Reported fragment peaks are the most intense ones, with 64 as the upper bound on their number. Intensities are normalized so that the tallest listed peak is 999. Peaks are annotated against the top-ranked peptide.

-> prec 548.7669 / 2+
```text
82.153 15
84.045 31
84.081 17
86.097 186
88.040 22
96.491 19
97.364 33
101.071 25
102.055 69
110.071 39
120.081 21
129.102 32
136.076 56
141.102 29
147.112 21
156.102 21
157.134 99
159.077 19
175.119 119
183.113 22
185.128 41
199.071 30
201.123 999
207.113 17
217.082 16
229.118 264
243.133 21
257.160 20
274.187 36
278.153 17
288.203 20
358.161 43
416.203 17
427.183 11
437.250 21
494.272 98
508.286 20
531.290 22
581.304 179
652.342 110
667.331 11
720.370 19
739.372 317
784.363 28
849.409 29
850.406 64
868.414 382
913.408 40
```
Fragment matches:
mz,ion
175.119,y(1)
274.187,y(2)
437.250,y(3)
494.272,y(4)
581.304,y(5)
652.342,y(6)
739.372,y(7)
868.414,y(8)
229.118,b(2)
358.161,b(3)
257.160,y(2)-NH3
850.406,y(8)-H2O
427.183,b(4)-H2O
88.040,a(1)
201.123,a(2)
159.077,internal-SA
199.071,internal-ES-H2O
217.082,internal-ES
243.133,internal-IE
84.045,imm(E-H2O)
86.097,imm(L/I)
102.055,imm(E)
136.076,imm(Y)
What it could be:
1. DIESASGYVR, 99%
Calculated monoisotopic mass: 1095.5197 Da
Error: -0.4 ppm
Cleavages seen: 8 of 9
Organism: Paracoccus denitrificans
Order not fixed by the main ion series: D1-I2

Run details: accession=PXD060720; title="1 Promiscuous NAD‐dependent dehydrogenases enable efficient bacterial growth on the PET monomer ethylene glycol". Sample from Paracoccus denitrificans SD1. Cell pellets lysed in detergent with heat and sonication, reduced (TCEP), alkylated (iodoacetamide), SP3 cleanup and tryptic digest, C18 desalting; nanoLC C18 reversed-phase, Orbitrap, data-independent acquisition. Conditions of this sample: material: cells. Digestion protease: trypsin. Recorded with HCD fragmentation (instrument: Orbitrap Exploris 480).